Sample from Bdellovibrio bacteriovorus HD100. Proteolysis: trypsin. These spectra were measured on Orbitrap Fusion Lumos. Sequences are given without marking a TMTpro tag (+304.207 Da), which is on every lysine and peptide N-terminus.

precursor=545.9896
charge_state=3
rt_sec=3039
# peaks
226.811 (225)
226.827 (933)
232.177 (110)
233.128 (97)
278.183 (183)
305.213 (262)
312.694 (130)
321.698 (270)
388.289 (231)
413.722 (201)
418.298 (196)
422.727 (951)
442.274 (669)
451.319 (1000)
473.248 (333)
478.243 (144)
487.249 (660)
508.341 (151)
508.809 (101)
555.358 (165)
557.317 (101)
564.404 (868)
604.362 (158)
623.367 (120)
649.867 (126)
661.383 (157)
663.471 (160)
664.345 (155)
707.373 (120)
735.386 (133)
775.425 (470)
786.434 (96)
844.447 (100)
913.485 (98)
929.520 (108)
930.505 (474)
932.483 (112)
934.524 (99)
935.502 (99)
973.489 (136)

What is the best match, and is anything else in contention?
HLSSDEVLK 0.99

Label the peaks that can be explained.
[(451.319, "y1"), (422.727, "b5^2"), (564.404, "y2"), (442.274, "b1"), (487.249, "b6^2"), (321.698, "b3^2"), (305.213, "tag ion"), (413.722, "b5-18^2"), (278.183, "b2^2"), (555.358, "b2"), (663.471, "y3"), (478.243, "b6-18^2"), (973.489, "b6"), (312.694, "b3-18^2"), (844.447, "b5")]